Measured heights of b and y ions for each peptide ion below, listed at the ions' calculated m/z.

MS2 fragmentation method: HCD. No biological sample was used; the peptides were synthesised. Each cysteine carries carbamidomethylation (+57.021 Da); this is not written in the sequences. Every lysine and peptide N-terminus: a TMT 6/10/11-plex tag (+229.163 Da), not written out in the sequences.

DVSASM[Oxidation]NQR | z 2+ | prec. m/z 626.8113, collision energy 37
175.119|65 "y1"
303.178|15 "y2"
345.197|100 "b1"
417.220|11 "y3"
444.266|29 "b2"
531.298|36 "b3"
602.335|72 "b4"
689.367|92 "b5"
809.357|16 "y7"
836.402|14 "b6"
908.425|12 "y8"
950.445|9 "b7"

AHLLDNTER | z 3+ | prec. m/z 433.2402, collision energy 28
175.119|9 "y1"
219.637|21 "b2²⁺"
276.179|23 "b3²⁺"
301.207|10 "b1"
304.162|2 "y2"
332.721|5 "b4²⁺"
374.185|2 "y6²⁺"
390.234|13 "b5²⁺"
405.209|5 "y3"
438.266|100 "b2"
447.256|2 "b6²⁺"
497.780|1 "b7²⁺"
519.252|25 "y4"
551.350|26 "b3"
634.279|62 "y5"
747.363|34 "y6"
860.447|3 "y7"

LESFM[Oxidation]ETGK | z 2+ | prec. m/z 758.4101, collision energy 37
343.254|85 "b1"
376.276|45 "y1"
433.297|74 "y2"
472.297|100 "b2"
534.345|56 "y3"
559.329|80 "b3"
663.387|38 "y4"
706.397|44 "b4"
1173.566|8 "y8"

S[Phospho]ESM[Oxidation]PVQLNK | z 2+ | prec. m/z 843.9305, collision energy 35
376.276|70 "y1"
397.169|32 "b1"
464.295|5 "y6²⁺"
490.319|76 "y2"
526.211|6 "b2"
603.403|56 "y3"
613.243|10 "b3"
731.461|48 "y4"
760.279|7 "b4"
830.530|6 "y5"
927.582|100 "y6"
956.400|3 "b6"
1161.650|3 "y8"

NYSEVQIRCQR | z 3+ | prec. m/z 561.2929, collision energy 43
175.119|73 "y1"
232.108|1 "y3²⁺"
303.178|18 "y2"
310.158|4 "y4²⁺"
344.213|70 "b1"
366.700|7 "y5²⁺"
430.730|6 "y6²⁺"
463.208|42 "y3"
480.264|62 "y7²⁺"
507.276|65 "b2"
544.785|5 "y8²⁺"
588.301|9 "y9²⁺"
594.308|55 "b3"
610.335|8 "b8²⁺"
619.309|2 "y4"
669.833|12 "y10²⁺"
723.351|100 "b4"
732.393|2 "y5"
754.380|11 "b10²⁺"
822.419|18 "b5"
860.452|2 "y6"
950.478|8 "b6"
1063.562|2 "b7"
1175.595|1 "y9"

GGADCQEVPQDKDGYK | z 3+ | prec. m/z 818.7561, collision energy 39
287.192|11 "b1"
344.213|13 "b2"
376.276|34 "y1"
415.250|27 "b3"
530.277|100 "b4"
534.826|88 "y5²⁺"
539.339|7 "y2"
592.340|10 "y6²⁺"
596.361|77 "y3"
656.369|4 "y7²⁺"
690.308|21 "b5"
704.895|77 "y8²⁺"
711.387|18 "y4"
754.430|14 "y9²⁺"
818.366|34 "b6"
818.951|64 "y10²⁺"
929.954|14 "b13²⁺"
947.409|78 "b7"
962.996|6 "y12²⁺"
1020.509|4 "y13²⁺"
1039.996|4 "b15²⁺"
1046.477|37 "b8"
1068.645|8 "y5"
1183.672|4 "y6"
1386.616|6 "b11"
1408.784|18 "y8"

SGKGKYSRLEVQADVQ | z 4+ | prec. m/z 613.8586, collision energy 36
147.076|21 "y1"
246.145|3 "y2"
598.700|2 "b10³⁺"
631.722|2 "b11³⁺"
674.409|8 "b12³⁺"
698.088|3 "b13³⁺"
698.432|4 "b7²⁺"
736.430|100 "b14³⁺"
769.453|4 "b15³⁺"
1104.141|3 "b14²⁺"

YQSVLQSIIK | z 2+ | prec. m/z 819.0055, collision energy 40
376.276|100 "y1"
393.234|63 "b1"
489.360|49 "y2"
521.292|42 "b2"
602.444|15 "y3"
608.324|52 "b3"
689.476|25 "y4"
707.393|44 "b4"
817.534|15 "y5"
820.477|29 "b5"
930.619|15 "y6"
948.535|20 "b6"
1029.687|4 "y7"
1035.567|16 "b7"
1116.719|7 "y8"
1148.651|5 "b8"
1244.778|3 "y9"
1261.735|3 "b9"

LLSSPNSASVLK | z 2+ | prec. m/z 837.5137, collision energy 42
343.254|100 "b1"
376.276|56 "y1"
456.338|47 "b2"
489.360|36 "y2"
543.370|39 "b3"
588.428|11 "y3"
630.402|26 "b4"
675.460|16 "y4"
746.497|6 "y5"
833.529|6 "y6"
841.498|5 "b6"
928.530|6 "b7"
947.572|3 "y7"
999.567|6 "b8"
1044.625|10 "y8"
1086.599|7 "b9"
1131.657|3 "y9"
1185.668|2 "b10"
1218.689|3 "y10"
1298.752|1 "b11"
1331.773|1 "y11"

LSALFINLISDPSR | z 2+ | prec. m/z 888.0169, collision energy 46
175.119|39 "y1"
262.151|4 "y2"
343.254|19 "b1"
359.204|100 "y3"
430.286|28 "b2"
501.323|35 "b3"
614.407|36 "b4"
761.476|24 "b5"
787.431|1 "y7"
874.560|6 "b6"
901.474|1 "y8"
988.603|6 "b7"
1161.626|1 "y10"

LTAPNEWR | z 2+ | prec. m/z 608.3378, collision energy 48
175.119|100 "y1"
343.254|64 "b1"
361.198|88 "y2"
444.302|76 "b2"
490.241|5 "y3"
515.339|68 "b3"
604.284|2 "y4"
612.392|3 "b4"
701.337|11 "y5"
726.435|12 "b5"
772.374|5 "y6"
855.477|2 "b6"
873.421|5 "y7"

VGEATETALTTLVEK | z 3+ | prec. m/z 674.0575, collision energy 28
376.276|54 "y1"
505.318|98 "y2"
604.387|100 "y3"
717.471|27 "y4"
816.430|7 "b6"
818.518|16 "y5"
917.478|9 "b7"
919.566|15 "y6"
988.515|34 "b8"
1101.599|13 "b9"

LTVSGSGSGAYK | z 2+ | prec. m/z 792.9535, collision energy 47
343.254|100 "b1"
376.276|45 "y1"
444.302|72 "b2"
539.339|17 "y2"
543.370|15 "b3"
610.376|5 "y3"
630.402|9 "b4"
667.398|7 "y4"
687.424|6 "b5"
754.430|3 "y5"
774.456|4 "b6"
811.451|4 "y6"
831.477|3 "b7"
898.483|2 "y7"
918.509|3 "b8"
955.505|3 "y8"
975.531|4 "b9"
1042.537|4 "y9"
1046.568|1 "b10"

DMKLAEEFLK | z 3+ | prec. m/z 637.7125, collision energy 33
345.197|38 "b1"
376.276|76 "y1"
417.251|29 "b3²⁺"
473.793|54 "b4²⁺"
476.238|7 "b2"
489.360|43 "y2"
509.312|79 "b5²⁺"
573.833|100 "b6²⁺"
636.428|49 "y3"
711.889|60 "b8²⁺"
718.450|12 "y8²⁺"
765.471|34 "y4"
768.431|31 "b9²⁺"
783.970|43 "y9²⁺"
833.496|4 "b3"
894.513|20 "y5"
965.551|17 "y6"
1078.635|5 "y7"
1146.659|3 "b6"